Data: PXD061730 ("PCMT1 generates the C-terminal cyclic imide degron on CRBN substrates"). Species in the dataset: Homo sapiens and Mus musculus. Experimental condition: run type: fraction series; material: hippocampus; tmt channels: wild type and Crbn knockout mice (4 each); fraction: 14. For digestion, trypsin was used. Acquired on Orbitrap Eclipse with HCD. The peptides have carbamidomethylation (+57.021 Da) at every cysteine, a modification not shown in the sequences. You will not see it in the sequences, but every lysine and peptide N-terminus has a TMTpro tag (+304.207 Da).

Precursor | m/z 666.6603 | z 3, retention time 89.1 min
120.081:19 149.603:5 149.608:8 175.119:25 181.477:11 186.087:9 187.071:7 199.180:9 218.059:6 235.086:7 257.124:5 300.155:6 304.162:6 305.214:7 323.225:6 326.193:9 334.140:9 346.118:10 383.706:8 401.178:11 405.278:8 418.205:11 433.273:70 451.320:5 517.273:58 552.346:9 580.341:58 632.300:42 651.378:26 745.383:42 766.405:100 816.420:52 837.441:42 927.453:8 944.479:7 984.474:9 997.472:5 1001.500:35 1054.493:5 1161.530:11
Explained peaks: y1 +R at 175.12, y2 +E at 304.16, y3 +N at 418.21, y4 +V at 517.27, y5 +D at 632.30, y6 +L at 745.38, y7 +A at 816.42, y8 +Q at 944.48, y9 +G at 1001.50, y10 +C at 1161.53, b1 +Q at 433.27, b2 +F at 580.34, b3 +A at 651.38, b4 +D at 766.41, b5 +A at 837.44, b6 +C at 997.47, b7 +G at 1054.49, y3-NH3 at 401.18, y8-NH3 at 927.45, y9-NH3 at 984.47, a1 at 405.28, a2 at 552.35, internal GQ at 186.09, internal AD at 187.07, internal CG at 218.06, internal GQA at 257.12, internal ALD at 300.16, internal FAD at 334.14, internal CGQ at 346.12, F immonium at 120.08, tag ion at 305.21
Assignment: QFADACGQALDVNER 99%
Bonds covered: 14 of 14
Order not shown by the fragments: none